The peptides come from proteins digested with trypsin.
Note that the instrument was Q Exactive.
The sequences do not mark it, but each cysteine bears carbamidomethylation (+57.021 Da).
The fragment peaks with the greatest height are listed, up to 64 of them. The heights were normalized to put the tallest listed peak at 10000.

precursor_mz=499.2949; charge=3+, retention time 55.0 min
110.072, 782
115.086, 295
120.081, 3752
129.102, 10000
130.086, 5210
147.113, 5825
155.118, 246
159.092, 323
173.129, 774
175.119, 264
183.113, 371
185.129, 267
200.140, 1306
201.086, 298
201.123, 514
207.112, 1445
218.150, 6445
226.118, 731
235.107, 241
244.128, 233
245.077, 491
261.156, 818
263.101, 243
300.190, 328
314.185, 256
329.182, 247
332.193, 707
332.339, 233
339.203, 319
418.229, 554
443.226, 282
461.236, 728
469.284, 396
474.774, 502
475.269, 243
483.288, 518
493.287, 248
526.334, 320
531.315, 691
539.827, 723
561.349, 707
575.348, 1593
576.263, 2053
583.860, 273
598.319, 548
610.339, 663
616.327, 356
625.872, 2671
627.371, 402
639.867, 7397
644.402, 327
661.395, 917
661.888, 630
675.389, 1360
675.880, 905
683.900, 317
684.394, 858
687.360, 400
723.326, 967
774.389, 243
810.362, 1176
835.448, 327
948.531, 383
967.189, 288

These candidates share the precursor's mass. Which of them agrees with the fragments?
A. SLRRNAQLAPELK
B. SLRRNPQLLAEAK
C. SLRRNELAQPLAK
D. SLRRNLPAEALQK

B
Compare the matched b and y ions: 5 for A, 13 for B, 7 for C and 5 for D.

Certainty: near certain
Marked peaks: {"y_1 +K": 147.113, "y_2 +A": 218.150, "y_4 +AE": 418.229, "y_5 +L": 531.315, "y_6 +L": 644.402, "b_2 +SL": 201.123, "b_5 +RRN": 627.371, "b_5++": 314.185, "b_8++ +PQL": 483.288, "b_9++ +L": 539.827, "b_10++ +A": 575.348, "b_11++ +E": 639.867, "b_12++ +A": 675.389, "y_1-H2O": 129.102, "y_1-NH3": 130.086, "y_2-H2O": 200.140, "y_3-H2O": 329.182, "b_2-H2O": 183.113, "b_5-NH3": 610.339, "b_7-NH3": 835.448, "b_8-NH3": 948.531, "b_8-NH3++": 474.774, "a_2": 173.129, "p-H2O+++": 493.287, "LA internal": 185.129, "AE internal": 201.086, "PQ internal": 226.118, "PQL internal": 339.203}